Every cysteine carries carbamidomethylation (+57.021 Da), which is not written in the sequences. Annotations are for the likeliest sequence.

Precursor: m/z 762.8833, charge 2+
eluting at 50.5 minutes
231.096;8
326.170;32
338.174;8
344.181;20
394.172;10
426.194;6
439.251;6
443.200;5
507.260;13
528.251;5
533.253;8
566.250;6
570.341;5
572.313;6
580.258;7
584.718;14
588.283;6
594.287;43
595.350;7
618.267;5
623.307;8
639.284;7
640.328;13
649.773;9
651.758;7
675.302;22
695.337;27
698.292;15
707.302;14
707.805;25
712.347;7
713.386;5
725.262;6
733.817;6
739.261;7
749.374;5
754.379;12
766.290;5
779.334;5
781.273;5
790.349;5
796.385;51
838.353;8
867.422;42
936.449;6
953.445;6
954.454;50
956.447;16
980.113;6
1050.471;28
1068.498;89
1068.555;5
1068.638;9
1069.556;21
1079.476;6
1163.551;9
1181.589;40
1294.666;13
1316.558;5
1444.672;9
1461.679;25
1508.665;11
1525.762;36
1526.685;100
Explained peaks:
b2	231.096
b3-H2O	326.170
b3	344.181
y3	394.172
b4-H2O	439.251
y4	507.260
y5	594.287
b6-H2O	640.328
y6	695.337
b7-NH3	712.347
y7	796.385
y8	867.422
y9-H2O	936.449
y9	954.454
y10	1068.498
y11	1181.589
y12	1294.666
Best hit: ETLLNSATTSLCSK (almost certain)
Chemical formula: C62H109N17O25S | Calculated mass: 1523.7501 Da | Error: +1.3 ppm | Bonds covered: 10 of 13 | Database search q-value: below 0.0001

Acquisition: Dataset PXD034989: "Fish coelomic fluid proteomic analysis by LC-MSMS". Proteins were digested with trypsin. The peptides were measured on timsTOF Pro.